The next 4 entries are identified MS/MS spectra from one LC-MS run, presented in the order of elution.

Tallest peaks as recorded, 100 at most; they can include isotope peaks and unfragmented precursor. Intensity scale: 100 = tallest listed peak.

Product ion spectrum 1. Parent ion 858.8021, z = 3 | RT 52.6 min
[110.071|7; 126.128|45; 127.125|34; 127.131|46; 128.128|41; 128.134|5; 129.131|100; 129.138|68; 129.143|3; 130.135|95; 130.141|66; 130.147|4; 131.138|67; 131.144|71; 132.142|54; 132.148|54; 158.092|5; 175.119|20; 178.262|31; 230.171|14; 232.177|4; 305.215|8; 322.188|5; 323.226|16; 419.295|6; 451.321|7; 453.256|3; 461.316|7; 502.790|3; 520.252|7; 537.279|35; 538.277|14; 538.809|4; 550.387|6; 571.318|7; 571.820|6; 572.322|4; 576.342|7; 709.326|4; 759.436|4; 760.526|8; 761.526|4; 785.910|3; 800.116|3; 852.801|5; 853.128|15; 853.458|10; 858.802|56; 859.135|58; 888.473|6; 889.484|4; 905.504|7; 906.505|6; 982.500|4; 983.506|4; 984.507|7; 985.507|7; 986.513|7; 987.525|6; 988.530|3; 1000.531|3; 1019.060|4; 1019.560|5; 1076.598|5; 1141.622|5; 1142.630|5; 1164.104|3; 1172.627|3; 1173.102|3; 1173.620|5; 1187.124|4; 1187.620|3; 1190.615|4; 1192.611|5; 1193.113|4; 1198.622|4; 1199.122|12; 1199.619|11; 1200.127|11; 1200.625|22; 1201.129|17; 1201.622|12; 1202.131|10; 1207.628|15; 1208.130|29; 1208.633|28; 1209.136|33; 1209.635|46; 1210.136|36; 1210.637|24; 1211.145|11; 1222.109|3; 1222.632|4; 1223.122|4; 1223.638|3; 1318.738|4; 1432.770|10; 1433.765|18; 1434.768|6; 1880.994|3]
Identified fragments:
175.119	y1
322.188	y2
537.279	y4
709.326	y6
1141.622	y7
571.318	y7(2+)
461.316	b1
576.342	b2
905.504	b5
453.256	b5(2+)
502.790	b6(2+)
1432.770	b10
1019.060	b13(2+)
158.092	y1-NH3
520.252	y4-NH3
759.436	b4-NH3
888.473	b5-NH3
305.215	cleaved tag
126.128	tag reporter
127.125	tag reporter
127.131	tag reporter
128.128	tag reporter
128.134	tag reporter
129.131	tag reporter
129.138	tag reporter
129.143	tag reporter
130.135	tag reporter
130.141	tag reporter
130.147	tag reporter
131.138	tag reporter
131.144	tag reporter
132.142	tag reporter
132.148	tag reporter
571.820	y7(2+)+i
572.322	y7(2+)+2i
889.484	b5-NH3+i
906.505	b5+i
1019.560	b13(2+)+i
1142.630	y7+i
1433.765	b10+i
1434.768	b10+2i
Top candidate: [TMTpro]-RDTVEVALEDK[TMTpro]GDNTFR as its M+1 isotope, very strong
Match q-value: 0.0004 | Source protein: Filamin-C (Flnc, Q8VHX6)

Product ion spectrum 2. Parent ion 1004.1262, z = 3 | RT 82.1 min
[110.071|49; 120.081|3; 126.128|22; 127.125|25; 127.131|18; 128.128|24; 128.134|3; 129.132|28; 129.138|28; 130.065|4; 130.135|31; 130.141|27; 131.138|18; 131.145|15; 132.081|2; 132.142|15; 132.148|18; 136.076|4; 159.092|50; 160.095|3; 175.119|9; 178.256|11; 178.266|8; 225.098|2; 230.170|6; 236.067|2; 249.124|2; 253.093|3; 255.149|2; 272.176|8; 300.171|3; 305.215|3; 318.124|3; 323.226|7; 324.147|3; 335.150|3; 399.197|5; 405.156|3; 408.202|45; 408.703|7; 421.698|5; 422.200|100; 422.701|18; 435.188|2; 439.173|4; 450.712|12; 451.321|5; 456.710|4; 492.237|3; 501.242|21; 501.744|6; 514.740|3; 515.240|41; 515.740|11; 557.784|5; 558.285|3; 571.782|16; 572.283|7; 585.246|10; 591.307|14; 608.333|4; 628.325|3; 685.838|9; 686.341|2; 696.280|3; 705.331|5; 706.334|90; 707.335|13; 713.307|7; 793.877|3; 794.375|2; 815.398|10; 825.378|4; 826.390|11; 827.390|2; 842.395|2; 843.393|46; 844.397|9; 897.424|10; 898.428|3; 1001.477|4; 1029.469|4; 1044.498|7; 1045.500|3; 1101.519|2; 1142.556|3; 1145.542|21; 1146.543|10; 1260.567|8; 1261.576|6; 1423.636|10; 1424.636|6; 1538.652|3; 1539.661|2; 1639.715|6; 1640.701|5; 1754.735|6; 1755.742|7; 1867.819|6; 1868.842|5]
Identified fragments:
175.119	y1
335.150	y2
585.246	y4
713.307	y5
826.390	y6
897.424	y7
1044.498	y8
1145.542	y9
1260.567	y10
1423.636	y11
1538.652	y12
1639.715	y13
1754.735	y14
1867.819	y15
591.307	b3
706.334	b4
843.393	b5
422.200	b5(2+)
1029.469	b6
515.240	b6(2+)
1142.556	b7
571.782	b7(2+)
628.325	b8(2+)
685.838	b9(2+)
793.877	b11(2+)
318.124	y2-NH3
405.156	y3-NH3
696.280	y5-NH3
825.378	b5-H2O
815.398	a5
1001.477	a6
225.098	internal DH-CO
249.124	internal TF
253.093	internal DH
272.176	internal WI-CO
300.171	internal WI
324.147	internal HW
435.188	internal DTFA
439.173	internal DHW
110.071	Imm-H
120.081	Imm-F
136.076	Imm-Y
159.092	Imm-W
305.215	cleaved tag
126.128	tag reporter
127.125	tag reporter
127.131	tag reporter
128.128	tag reporter
128.134	tag reporter
129.132	tag reporter
129.138	tag reporter
130.135	tag reporter
130.141	tag reporter
131.138	tag reporter
131.145	tag reporter
132.142	tag reporter
132.148	tag reporter
160.095	Imm-W+i
422.701	b5(2+)+i
515.740	b6(2+)+i
572.283	b7(2+)+i
686.341	b9(2+)+i
707.335	b4+i
794.375	b11(2+)+i
827.390	y6+i
844.397	b5+i
898.428	y7+i
1045.500	y8+i
1146.543	y9+i
1261.576	y10+i
1424.636	y11+i
1539.661	y12+i
1755.742	y14+i
Top candidate: [TMTpro]-GNDDHWIIDTDYDTFALQYSC[Carbamidomethyl]R as its M+1 isotope, very strong
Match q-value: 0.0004 | Source protein: Retinol-binding protein 4 (Rbp4, Q00724)

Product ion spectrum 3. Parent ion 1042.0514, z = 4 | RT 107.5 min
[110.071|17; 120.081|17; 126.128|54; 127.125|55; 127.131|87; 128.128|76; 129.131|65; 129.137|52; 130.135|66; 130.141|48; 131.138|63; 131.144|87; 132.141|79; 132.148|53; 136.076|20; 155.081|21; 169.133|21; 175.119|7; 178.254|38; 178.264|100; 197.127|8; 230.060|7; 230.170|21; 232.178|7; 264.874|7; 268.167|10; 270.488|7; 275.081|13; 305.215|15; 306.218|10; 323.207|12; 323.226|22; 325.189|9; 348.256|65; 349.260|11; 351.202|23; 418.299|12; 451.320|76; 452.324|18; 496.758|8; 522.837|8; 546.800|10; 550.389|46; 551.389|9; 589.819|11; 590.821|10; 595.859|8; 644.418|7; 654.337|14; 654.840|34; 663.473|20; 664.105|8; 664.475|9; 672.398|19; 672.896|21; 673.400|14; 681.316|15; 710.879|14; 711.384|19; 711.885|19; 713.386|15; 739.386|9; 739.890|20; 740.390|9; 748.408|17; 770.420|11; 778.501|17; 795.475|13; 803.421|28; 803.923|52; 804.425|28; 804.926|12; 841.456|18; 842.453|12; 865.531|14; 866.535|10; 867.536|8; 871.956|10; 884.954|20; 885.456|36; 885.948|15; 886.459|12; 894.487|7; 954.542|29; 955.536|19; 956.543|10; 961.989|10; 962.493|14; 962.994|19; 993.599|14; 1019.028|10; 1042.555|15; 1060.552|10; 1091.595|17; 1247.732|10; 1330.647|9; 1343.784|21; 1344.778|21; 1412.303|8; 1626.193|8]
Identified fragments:
451.320	y1
550.389	y2
663.473	y3
778.501	y4
865.531	y5
993.599	y6
1343.784	y10
672.398	y10(2+)
770.420	b4
841.456	b5
954.542	b6
1091.595	b7
589.819	b8(2+)
654.337	b9(2+)
710.879	b10(2+)
739.386	b11(2+)
803.421	b12(2+)
884.954	b13(2+)
961.989	b15(2+)
1060.552	b17-NH3(2+)
268.167	internal PGI
325.189	internal PVQ
351.202	internal PGPV
110.071	Imm-H
120.081	Imm-F
136.076	Imm-Y
305.215	cleaved tag
126.128	tag reporter
127.125	tag reporter
127.131	tag reporter
128.128	tag reporter
129.131	tag reporter
129.137	tag reporter
130.135	tag reporter
130.141	tag reporter
131.138	tag reporter
131.144	tag reporter
132.141	tag reporter
132.148	tag reporter
452.324	y1+i
551.389	y2+i
654.840	b9(2+)+i
664.475	y3+i
672.896	y10(2+)+i
673.400	y10(2+)+2i
711.384	b10(2+)+i
711.885	b10(2+)+2i
739.890	b11(2+)+i
740.390	b11(2+)+2i
803.923	b12(2+)+i
804.425	b12(2+)+2i
804.926	b12(2+)+3i
842.453	b5+i
866.535	y5+i
867.536	y5+2i
885.456	b13(2+)+i
962.493	b15(2+)+i
962.994	b15(2+)+2i
1344.778	y10+i
Top candidate: [TMTpro]-GFFNALHSELGQYPGITFC[Carbamidomethyl]NVYPGPVQSDIVK[TMTpro] as its M+2 isotope, strong
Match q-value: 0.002 | Source protein: Dehydrogenase/reductase SDR family member 7 (Dhrs7, Q9CXR1)

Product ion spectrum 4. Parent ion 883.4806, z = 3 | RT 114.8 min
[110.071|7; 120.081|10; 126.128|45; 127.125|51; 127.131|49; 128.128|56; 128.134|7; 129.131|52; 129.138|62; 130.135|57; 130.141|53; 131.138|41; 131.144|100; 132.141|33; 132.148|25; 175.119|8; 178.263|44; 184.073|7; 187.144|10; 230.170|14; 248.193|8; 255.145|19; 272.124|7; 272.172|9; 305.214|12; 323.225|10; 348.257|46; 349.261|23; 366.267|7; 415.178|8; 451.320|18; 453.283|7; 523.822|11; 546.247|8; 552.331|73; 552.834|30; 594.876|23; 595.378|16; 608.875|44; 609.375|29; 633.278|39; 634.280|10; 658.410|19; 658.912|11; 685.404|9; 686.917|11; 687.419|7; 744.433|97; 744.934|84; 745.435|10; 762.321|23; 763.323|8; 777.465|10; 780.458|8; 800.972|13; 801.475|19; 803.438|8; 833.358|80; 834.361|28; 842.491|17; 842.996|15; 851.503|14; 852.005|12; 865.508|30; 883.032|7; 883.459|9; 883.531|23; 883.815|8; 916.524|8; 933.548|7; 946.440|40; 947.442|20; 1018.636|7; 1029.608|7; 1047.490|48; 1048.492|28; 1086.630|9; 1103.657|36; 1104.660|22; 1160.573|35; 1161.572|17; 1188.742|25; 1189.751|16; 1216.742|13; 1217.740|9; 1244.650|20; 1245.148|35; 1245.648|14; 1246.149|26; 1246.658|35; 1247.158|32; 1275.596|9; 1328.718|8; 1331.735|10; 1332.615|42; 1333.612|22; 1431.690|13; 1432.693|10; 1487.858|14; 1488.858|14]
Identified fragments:
175.119	y1
272.172	y2
546.247	y4
633.278	y5
762.321	y6
833.358	y7
946.440	y8
1047.490	y9
1160.573	y10
1275.596	y11
1332.615	y12
1431.690	y13
933.548	b5
523.822	b6(2+)
1103.657	b7
552.331	b7(2+)
1216.742	b8
608.875	b8(2+)
658.410	b9(2+)
686.917	b10(2+)
1487.858	b11
744.433	b11(2+)
800.972	b12(2+)
851.503	b13(2+)
255.145	y2-NH3
415.178	y3-NH3
803.438	b4-NH3
916.524	b5-NH3
1029.608	b6-NH3
1086.630	b7-NH3
842.491	b13-H2O(2+)
1188.742	a8
272.124	internal VGD
305.214	cleaved tag
126.128	tag reporter
127.125	tag reporter
127.131	tag reporter
128.128	tag reporter
128.134	tag reporter
129.131	tag reporter
129.138	tag reporter
130.135	tag reporter
130.141	tag reporter
131.138	tag reporter
131.144	tag reporter
132.141	tag reporter
132.148	tag reporter
552.834	b7(2+)+i
609.375	b8(2+)+i
634.280	y5+i
658.912	b9(2+)+i
687.419	b10(2+)+i
744.934	b11(2+)+i
745.435	b11(2+)+2i
763.323	y6+i
801.475	b12(2+)+i
834.361	y7+i
842.996	b13-H2O(2+)+i
852.005	b13(2+)+i
947.442	y8+i
1048.492	y9+i
1104.660	b7+i
1161.572	y10+i
1189.751	a8+i
1217.740	b8+i
1333.612	y12+i
1432.693	y13+i
1488.858	b11+i
Top candidate: [TMTpro]-MREVLLGIVGDLTIAESNC[Carbamidomethyl]PR as its M+1 isotope, very strong
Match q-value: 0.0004 | Source protein: Collagen alpha-3(VI) chain (Col6a3, E9PWQ3)

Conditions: Biological source: Mus musculus. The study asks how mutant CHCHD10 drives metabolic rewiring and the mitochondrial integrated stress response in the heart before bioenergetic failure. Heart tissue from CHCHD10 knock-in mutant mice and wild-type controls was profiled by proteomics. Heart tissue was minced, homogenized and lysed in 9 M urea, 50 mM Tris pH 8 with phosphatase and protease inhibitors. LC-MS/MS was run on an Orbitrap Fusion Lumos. Conditions of this sample: material: heart. For digestion, trypsin was used. Data were collected with HCD fragmentation on Orbitrap Fusion Lumos.